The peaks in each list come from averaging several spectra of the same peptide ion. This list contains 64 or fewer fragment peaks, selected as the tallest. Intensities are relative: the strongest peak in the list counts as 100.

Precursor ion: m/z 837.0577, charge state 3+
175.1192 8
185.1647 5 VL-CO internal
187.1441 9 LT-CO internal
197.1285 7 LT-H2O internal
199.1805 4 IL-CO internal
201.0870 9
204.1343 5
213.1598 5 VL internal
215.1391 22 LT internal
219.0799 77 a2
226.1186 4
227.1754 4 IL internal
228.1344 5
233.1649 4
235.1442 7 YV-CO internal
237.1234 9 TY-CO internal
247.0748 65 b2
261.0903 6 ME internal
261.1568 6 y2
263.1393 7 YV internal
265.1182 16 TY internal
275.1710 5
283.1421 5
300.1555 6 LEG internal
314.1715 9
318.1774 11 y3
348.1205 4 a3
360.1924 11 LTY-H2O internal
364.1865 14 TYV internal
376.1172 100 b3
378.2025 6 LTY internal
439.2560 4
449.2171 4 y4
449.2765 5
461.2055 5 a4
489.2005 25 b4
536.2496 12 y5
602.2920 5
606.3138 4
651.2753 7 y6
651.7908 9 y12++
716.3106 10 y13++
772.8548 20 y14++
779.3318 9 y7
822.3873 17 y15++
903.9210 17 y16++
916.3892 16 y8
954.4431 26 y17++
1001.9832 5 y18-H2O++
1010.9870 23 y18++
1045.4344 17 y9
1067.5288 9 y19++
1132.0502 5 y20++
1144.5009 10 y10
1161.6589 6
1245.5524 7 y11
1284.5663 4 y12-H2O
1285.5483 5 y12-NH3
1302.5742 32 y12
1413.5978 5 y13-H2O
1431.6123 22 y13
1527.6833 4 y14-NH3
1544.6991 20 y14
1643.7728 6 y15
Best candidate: DMEILTYVLEGTVEHQDSMGNK
Est. probability: 0.99
Alternatives: none close
Elemental formula: C106H169N27O39S2 | Share of listed intensity explained: 91% | Protein match: Quercetin 2,3-dioxygenase (yhhW, P46852) | Protein positions: 61-82 | Taxon: Escherichia coli | Residues the ladder does not order: D1-M2, N21-K22

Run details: Species of origin: Escherichia coli. The method of fragmentation was HCD.